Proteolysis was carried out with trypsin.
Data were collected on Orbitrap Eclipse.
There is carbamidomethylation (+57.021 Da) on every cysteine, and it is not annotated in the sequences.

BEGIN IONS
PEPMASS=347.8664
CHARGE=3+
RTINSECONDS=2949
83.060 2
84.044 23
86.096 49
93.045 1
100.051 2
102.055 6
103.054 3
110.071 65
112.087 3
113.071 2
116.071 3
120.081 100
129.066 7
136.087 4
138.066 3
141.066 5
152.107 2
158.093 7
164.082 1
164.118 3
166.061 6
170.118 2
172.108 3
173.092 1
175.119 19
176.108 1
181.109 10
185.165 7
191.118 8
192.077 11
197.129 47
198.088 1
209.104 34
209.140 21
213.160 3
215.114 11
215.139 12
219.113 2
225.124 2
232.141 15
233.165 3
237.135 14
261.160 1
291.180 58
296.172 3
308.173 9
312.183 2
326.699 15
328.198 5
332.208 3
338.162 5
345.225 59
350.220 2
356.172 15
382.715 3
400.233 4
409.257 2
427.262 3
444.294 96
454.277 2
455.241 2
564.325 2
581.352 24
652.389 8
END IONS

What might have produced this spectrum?
ELFAHVIGR
Confidence in the match: almost certain

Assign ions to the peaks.
84.044 is imm. E-H2O | 86.096 is imm. L/I | 102.055 is a1+ | 110.071 is imm. H | 112.087 is imm. R-NH3 | 120.081 is imm. F | 158.093 is y1-NH3+ | 175.119 is y1+ | 181.109 is internal AH-CO | 185.165 is internal VI-CO | 191.118 is internal FA-CO | 209.104 is internal AH | 209.140 is internal HV-CO | 213.160 is internal VI | 215.114 is y2-NH3+ | 215.139 is a2+ | 219.113 is internal FA | 225.124 is b2-H2O+ | 232.141 is y2+ | 233.165 is internal LF-CO | 237.135 is internal HV | 261.160 is internal LF | 291.180 is y5++ | 308.173 is internal AHV | 326.699 is y6++ | 328.198 is y3-NH3+ | 345.225 is y3+ | 350.220 is internal HVI | 356.172 is internal FAH | 400.233 is y7++ | 444.294 is y4+ | 455.241 is internal FAHV | 564.325 is y5-NH3+ | 581.352 is y5+ | 652.389 is y6+

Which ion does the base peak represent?
m/z 120.081 = imm. F; the immonium ion of phenylalanine.

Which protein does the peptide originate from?
Transmembrane protein (TGME49_204340, S8F2P8), residues 745 to 753.